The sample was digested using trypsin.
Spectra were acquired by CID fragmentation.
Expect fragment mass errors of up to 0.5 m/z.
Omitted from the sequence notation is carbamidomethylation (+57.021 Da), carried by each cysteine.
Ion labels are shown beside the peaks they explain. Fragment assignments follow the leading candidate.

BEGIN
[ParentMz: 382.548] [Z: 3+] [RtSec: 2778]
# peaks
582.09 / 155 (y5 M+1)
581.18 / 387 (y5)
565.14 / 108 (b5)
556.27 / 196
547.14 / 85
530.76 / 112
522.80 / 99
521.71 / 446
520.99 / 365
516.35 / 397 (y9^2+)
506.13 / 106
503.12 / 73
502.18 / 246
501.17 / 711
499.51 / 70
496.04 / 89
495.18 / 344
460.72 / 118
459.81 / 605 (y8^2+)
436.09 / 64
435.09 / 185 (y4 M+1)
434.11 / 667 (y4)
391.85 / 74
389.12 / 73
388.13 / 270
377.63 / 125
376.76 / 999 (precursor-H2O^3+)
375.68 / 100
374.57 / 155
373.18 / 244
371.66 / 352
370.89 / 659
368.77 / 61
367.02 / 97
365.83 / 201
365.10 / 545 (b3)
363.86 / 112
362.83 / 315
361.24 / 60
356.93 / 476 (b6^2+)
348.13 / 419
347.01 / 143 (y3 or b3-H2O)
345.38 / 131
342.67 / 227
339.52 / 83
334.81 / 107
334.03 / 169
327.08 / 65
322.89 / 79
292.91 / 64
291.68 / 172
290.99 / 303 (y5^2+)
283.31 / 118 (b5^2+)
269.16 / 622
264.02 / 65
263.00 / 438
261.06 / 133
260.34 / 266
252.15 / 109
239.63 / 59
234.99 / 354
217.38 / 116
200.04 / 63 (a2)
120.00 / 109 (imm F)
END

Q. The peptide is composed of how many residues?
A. The peptide is 10 residues long.

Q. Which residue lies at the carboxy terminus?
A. Lysine (K)

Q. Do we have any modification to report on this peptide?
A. The answer is no.

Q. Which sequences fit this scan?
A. NLHSIFSSLK - 99%